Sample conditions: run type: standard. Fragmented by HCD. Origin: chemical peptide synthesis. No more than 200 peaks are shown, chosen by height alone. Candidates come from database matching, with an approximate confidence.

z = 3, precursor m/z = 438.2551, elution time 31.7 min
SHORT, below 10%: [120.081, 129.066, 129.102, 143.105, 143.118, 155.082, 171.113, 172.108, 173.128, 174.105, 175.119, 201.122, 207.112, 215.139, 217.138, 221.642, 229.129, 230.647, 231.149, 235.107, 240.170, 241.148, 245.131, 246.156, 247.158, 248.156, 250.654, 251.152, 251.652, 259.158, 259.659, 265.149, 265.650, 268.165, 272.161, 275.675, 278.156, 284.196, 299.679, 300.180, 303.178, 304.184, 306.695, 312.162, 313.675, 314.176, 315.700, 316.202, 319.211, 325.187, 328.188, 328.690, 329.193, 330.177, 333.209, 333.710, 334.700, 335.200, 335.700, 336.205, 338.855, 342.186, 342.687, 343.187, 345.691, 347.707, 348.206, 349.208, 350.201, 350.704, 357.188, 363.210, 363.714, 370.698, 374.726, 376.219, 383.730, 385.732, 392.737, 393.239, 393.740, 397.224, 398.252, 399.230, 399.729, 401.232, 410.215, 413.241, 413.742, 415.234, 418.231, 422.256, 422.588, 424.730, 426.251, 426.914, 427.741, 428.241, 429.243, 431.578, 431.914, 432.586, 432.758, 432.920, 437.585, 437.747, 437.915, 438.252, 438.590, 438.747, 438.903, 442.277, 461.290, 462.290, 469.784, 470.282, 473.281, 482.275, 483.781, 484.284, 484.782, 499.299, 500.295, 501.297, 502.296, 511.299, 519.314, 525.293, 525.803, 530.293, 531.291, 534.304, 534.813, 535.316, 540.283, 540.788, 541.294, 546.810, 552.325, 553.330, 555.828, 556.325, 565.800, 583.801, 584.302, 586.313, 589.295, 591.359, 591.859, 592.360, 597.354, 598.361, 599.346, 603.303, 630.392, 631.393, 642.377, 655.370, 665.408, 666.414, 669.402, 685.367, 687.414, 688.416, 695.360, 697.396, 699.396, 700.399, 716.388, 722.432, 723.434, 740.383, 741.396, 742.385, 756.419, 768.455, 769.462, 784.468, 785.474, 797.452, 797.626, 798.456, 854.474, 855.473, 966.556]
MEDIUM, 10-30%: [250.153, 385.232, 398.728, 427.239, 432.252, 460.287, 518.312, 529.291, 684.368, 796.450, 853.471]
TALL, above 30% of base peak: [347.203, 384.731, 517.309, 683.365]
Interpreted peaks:
517.309,y5
683.365,b7
347.203,y3
398.728,b8(2+)
518.312,y5 iso1
853.471,b9
684.368,b7 iso1
460.287,y4
796.450,b8
432.252,p-H2O(3+)
529.291,b5
427.239,b9(2+)
250.153,y5-H2O(2+)
392.737,y8(2+)
399.230,b8(2+) iso1
432.586,p-H2O(3+) iso1
342.186,b7(2+)
438.252,p(3+)
687.414,y7
854.474,b9 iso1
797.452,b8 iso1
315.700,y6(2+)
143.118,internal-GL-CO
348.206,y3 iso1
246.156,y2
427.741,b9(2+) iso1
171.113,internal-GL
230.647,y4(2+)
630.392,y6
313.675,b6(2+)
438.590,p(3+) iso1
685.367,b7 iso2
591.359,y12(2+)
499.299,y5-H2O
259.158,y5(2+)
393.239,y8(2+) iso1
461.290,y4 iso1
530.293,b5 iso1
483.781,b10(2+)
432.920,p-H2O(3+) iso2
534.813,y11(2+)
688.416,y7 iso1
250.654,y5-H2O(2+) iso1
519.314,y5 iso2
768.455,a8
175.119,y1
591.859,y12(2+) iso1
342.687,b7(2+) iso1
399.729,b8(2+) iso2
855.473,b9 iso2
534.304,b11(2+)
316.202,y6(2+) iso1
501.297,a5
535.316,y11(2+) iso1
428.241,b9(2+) iso2
484.284,b10(2+) iso1
798.456,b8 iso2
265.149,b5(2+)
314.176,b6(2+) iso1
631.393,y6 iso1
155.082,internal-PG
784.468,y8
418.231,b9-H2O(2+)
769.462,a8 iso1
330.177,y3-NH3
383.730,y8-H2O(2+)
217.138,a2
306.695,y6-H2O(2+)
259.659,y5(2+) iso1
221.642,y4-H2O(2+)
268.165,internal-PGL
174.105,y3(2+)
655.370,a7
325.187,internal-PGLG
329.193,y3-H2O
393.740,y8(2+) iso2
272.161,internal-GLT
966.556,b10
343.187,b7(2+) iso2
442.277,y4-H2O
247.158,y2 iso1
531.291,b5 iso2
349.208,y3 iso2
231.149,y4(2+) iso1
401.232,b3
398.252,internal-LRGA
462.290,y4 iso2
669.402,y7-H2O
592.360,y12(2+) iso2
785.474,y8 iso1
215.139,internal-LT
245.131,b2
229.129,y2-NH3
284.196,internal-LGL
265.650,b5(2+) iso1
129.066,internal-GA
502.296,a5 iso1
484.782,b10(2+) iso2
201.122,b3(2+)
Putative peptide: MLRGAPGLGLTAR - 99%
Modifications: none
Mass error: -0.8 ppm
Cleavages seen: 11 of 12